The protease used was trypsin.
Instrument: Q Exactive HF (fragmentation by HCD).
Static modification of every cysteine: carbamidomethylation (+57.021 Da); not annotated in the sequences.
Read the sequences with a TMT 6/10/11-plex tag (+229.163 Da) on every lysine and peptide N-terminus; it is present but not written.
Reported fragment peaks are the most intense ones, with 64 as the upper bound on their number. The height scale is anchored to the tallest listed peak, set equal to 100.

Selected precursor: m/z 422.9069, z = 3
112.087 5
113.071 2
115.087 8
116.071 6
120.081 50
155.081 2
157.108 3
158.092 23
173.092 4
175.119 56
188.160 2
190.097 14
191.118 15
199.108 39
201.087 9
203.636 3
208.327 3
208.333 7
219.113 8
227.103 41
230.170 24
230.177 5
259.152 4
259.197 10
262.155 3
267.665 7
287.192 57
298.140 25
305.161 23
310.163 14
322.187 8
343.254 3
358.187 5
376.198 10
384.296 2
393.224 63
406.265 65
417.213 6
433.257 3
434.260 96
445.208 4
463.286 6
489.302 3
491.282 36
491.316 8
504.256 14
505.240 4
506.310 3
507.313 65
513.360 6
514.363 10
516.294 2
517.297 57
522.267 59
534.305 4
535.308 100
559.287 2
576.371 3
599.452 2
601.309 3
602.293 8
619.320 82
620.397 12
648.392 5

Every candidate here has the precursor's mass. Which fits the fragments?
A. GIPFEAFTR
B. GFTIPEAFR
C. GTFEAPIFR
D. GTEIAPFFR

Option B, GFTIPEAFR. Per candidate, the matched b and y ions number 2 for A, 10 for B, 4 for C and 3 for D.

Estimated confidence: 99%
Fragment assignments: {"112.087": "R-17 immonium", "120.081": "F immonium", "157.108": "y1-18", "158.092": "y1-17", "173.092": "internal EA-28", "175.119": "y1", "191.118": "internal AF-28", "199.108": "internal PE-28", "201.087": "internal EA", "219.113": "internal AF", "227.103": "internal PE", "230.170": "tag ion", "259.197": "a1", "287.192": "b1", "298.140": "internal PEA", "305.161": "y2-17", "310.163": "y5^2", "322.187": "y2", "376.198": "y3-17", "393.224": "y3", "406.265": "a2", "434.260": "b2", "445.208": "internal PEAF", "504.256": "y4-18", "505.240": "y4-17", "507.313": "a3", "517.297": "b3-18", "522.267": "y4", "535.308": "b3", "601.309": "y5-18", "602.293": "y5-17", "619.320": "y5", "620.397": "a4", "648.392": "b4"}